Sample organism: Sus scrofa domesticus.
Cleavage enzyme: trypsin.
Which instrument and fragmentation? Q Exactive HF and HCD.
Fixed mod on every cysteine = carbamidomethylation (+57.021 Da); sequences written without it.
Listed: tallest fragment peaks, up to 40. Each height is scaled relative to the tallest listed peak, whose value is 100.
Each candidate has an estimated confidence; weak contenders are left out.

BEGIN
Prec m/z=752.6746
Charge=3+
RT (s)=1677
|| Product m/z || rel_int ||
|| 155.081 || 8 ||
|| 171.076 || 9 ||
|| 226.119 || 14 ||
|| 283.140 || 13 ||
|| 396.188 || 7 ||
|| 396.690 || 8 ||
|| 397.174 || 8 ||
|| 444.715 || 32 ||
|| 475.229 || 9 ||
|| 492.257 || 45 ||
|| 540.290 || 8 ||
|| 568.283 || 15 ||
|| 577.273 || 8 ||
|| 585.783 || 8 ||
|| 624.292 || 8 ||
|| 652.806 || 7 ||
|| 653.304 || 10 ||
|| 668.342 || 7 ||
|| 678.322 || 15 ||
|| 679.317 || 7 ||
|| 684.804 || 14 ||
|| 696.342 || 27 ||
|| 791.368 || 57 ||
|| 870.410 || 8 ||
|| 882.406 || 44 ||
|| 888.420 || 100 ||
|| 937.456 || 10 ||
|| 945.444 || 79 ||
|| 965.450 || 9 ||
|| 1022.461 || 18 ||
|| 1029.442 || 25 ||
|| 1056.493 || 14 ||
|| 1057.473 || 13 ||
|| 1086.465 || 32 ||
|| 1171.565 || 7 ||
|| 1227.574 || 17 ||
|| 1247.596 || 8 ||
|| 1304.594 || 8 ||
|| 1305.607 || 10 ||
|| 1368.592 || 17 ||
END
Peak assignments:
492.257	y4
678.322	y6
791.368	y7
396.188	y7^2
888.420	y8
444.715	y8^2
945.444	y9
585.783	y11^2
1227.574	y12
568.283	b6
696.342	b7
882.406	b9
1029.442	b10
1086.465	b11
1368.592	b14
684.804	b14^2
475.229	y4-NH3
870.410	y8-H2O
577.273	y11-NH3^2
679.317	b7-NH3
965.450	b10-CH4SO
1022.461	b11-CH4SO
1304.594	b14-CH4SO
540.290	a6
155.081	internal GP
171.076	internal GP[Oxidation]
226.119	internal PQ
283.140	internal GPQ
397.174	internal PP[Oxidation]GE
1305.607	b14-CH4SO+i
Suggested sequence: RGP[Oxidation]P[Oxidation]GAQGEM[Oxidation]GPQGPP[Oxidation]GEP[Oxidation]GFR
Confidence in the match: 35%
Other possibilities: none in contention
Measured neutral mass: 2255.002 Da